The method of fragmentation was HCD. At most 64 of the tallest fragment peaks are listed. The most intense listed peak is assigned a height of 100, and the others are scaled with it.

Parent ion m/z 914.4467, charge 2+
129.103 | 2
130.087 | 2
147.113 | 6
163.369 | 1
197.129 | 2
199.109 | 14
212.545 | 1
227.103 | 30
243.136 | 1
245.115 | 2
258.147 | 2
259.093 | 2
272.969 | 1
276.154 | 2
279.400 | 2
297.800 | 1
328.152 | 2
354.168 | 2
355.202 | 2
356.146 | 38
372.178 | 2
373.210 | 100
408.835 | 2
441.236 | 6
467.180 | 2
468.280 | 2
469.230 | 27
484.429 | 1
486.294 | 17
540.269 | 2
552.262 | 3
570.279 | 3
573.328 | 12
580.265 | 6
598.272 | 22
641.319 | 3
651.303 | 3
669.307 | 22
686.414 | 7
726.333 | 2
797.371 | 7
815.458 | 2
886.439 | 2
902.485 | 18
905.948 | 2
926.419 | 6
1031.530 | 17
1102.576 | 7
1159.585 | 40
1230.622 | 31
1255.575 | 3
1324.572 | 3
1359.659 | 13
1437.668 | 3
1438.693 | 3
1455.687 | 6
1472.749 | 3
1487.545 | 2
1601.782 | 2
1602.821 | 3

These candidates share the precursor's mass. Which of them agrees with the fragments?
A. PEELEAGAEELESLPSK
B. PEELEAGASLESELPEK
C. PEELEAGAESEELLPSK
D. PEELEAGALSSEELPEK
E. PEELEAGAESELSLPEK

(E)
Count the b and y ions that match: 17 for A, 19 for B, 19 for C, 19 for D and 25 for E.

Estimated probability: 0.99
Annotated peaks:
147.113  y1
276.154  y2
373.210  y3
486.294  y4
573.328  y5
686.414  y6
815.458  y7
902.485  y8
1031.530  y9
1102.576  y10
1159.585  y11
1230.622  y12
1359.659  y13
1472.749  y14
1601.782  y15
227.103  b2
356.146  b3
469.230  b4
598.272  b5
669.307  b6
726.333  b7
797.371  b8
926.419  b9
1255.575  b12
1455.687  b14
129.103  y1-H2O
130.087  y1-NH3
258.147  y2-H2O
355.202  y3-H2O
468.280  y4-H2O
580.265  b5-H2O
651.303  b6-H2O
1437.668  b14-H2O
199.109  a2
328.152  a3
441.236  a4
570.279  a5
641.319  a6
243.136  int(EL)
259.093  int(EE)
354.168  int(EEL-H2O)
372.178  int(EEL)